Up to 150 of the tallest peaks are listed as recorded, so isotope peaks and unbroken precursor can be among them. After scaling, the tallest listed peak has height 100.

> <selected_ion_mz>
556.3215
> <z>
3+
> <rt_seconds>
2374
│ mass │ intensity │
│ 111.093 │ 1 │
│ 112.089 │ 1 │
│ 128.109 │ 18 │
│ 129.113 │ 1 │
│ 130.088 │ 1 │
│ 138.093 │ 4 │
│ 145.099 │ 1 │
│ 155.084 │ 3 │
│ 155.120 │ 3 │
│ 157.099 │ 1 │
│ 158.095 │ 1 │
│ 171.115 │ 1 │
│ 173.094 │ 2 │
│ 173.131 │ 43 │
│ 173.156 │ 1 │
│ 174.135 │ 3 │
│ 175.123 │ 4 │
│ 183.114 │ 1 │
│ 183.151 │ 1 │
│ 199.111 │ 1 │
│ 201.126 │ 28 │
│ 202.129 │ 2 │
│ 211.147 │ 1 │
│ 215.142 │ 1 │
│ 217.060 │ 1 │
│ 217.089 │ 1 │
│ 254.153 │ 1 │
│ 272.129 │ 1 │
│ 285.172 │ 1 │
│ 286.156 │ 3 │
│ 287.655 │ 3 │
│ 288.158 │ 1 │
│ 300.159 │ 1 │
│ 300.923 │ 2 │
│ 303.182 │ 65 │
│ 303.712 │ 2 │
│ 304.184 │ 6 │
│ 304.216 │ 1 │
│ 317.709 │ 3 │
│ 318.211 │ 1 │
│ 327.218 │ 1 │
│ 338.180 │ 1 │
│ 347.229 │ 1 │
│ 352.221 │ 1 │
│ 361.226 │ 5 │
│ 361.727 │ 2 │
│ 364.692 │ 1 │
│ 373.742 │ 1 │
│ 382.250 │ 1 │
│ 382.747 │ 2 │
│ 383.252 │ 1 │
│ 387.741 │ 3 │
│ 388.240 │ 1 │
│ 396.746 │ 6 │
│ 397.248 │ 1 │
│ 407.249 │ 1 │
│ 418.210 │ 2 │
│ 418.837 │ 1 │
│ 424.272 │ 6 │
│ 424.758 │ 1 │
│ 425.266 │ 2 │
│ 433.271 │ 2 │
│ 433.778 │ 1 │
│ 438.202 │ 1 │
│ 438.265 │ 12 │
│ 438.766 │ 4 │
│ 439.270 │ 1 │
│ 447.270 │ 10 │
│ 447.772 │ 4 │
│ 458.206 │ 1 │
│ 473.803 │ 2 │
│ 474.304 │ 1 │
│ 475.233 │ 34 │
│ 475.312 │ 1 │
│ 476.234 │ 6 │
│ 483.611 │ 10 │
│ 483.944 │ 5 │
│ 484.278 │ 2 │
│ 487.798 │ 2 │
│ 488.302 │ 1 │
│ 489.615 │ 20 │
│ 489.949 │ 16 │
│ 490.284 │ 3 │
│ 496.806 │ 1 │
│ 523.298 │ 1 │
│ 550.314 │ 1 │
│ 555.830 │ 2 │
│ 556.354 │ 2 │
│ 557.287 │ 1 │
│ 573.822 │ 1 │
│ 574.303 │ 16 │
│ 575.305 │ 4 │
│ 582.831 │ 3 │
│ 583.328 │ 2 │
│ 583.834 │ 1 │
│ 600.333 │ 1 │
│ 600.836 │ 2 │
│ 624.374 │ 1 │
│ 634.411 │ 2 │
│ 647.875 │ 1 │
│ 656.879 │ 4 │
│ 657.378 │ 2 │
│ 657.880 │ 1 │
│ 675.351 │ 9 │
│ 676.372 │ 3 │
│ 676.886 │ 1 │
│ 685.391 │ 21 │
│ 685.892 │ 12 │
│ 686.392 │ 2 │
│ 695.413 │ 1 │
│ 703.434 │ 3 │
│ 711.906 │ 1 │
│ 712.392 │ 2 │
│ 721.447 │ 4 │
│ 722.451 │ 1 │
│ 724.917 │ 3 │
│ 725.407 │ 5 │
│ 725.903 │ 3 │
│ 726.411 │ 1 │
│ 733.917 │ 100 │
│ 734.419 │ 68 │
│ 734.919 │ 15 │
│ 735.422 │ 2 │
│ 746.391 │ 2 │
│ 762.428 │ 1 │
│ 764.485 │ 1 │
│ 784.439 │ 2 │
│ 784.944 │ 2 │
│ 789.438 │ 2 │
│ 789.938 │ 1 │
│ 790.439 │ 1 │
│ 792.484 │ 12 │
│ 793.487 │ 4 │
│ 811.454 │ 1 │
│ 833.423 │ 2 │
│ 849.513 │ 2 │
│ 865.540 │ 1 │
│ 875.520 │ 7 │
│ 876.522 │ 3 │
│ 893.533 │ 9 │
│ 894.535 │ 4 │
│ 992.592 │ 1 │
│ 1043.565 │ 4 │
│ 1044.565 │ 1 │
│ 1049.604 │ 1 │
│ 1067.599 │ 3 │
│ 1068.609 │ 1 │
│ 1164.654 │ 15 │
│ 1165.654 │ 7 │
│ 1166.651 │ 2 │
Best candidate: VTPGIRPLSATVGDQR - 99%
PTMs: none; Elemental formula: C71H123N23O23; Precursor mass error: +15.9 ppm; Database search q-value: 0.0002; From protein: Orotidine 5'-phosphate decarboxylase (pyrF, A0A2X0SGG8); Observed mass: 1665.943 Da; Order not shown by the fragments: none
Fragment ions:
175.123,y1
303.182,y2
418.210,y3
475.233,y4
574.303,y5
287.655,y5²⁺
675.351,y6
338.180,y6²⁺
746.391,y7
833.423,y8
1043.565,y10
600.333,y11²⁺
656.879,y12²⁺
685.391,y13²⁺
733.917,y14²⁺
489.615,y14³⁺
784.439,y15²⁺
523.298,y15³⁺
201.126,b2
721.447,b7
361.226,b7²⁺
496.806,b10²⁺
158.095,y1-NH3
285.172,y2-H2O
286.156,y2-NH3
458.206,y4-NH3
364.692,y7-H2O²⁺
647.875,y12-H2O²⁺
724.917,y14-H2O²⁺
725.407,y14-NH3²⁺
183.114,b2-H2O
703.434,b7-H2O
352.221,b7-H2O²⁺
487.798,b10-H2O²⁺
173.131,a2
550.314,precursor-H2O³⁺
145.099,int AT-CO
155.084,int PG
157.099,int VG
171.115,int GI
173.094,int AT
183.151,int PL-CO
199.111,int TP
211.147,int PL
272.129,int VGD
327.218,int GIR
424.272,int PGIR
634.411,int PGIRPL
112.089,imm. R-NH3
174.135,a2 13C
202.129,b2 13C
288.158,y5²⁺ 13C
304.184,y2 13C
361.727,b7²⁺ 13C
476.234,y4 13C
488.302,b10-H2O²⁺ 13C
489.949,y14³⁺ 13C
490.284,y14³⁺ 13C2
575.305,y5 13C
600.836,y11²⁺ 13C
657.378,y12²⁺ 13C
657.880,y12²⁺ 13C2
685.892,y13²⁺ 13C
686.392,y13²⁺ 13C2
722.451,b7 13C
725.903,y14-NH3²⁺ 13C
726.411,y14-NH3²⁺ 13C2
734.419,y14²⁺ 13C
734.919,y14²⁺ 13C2
735.422,y14²⁺ 13C3
784.944,y15²⁺ 13C
1044.565,y10 13C

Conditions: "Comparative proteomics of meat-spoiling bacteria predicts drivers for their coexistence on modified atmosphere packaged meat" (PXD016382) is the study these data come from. Sample details: material: bacterial cells; medium: meat simulation medium; time: exponential growth phase. Enzyme used for proteolysis: trypsin. Instrument and fragmentation method: Q Exactive HF-X, HCD.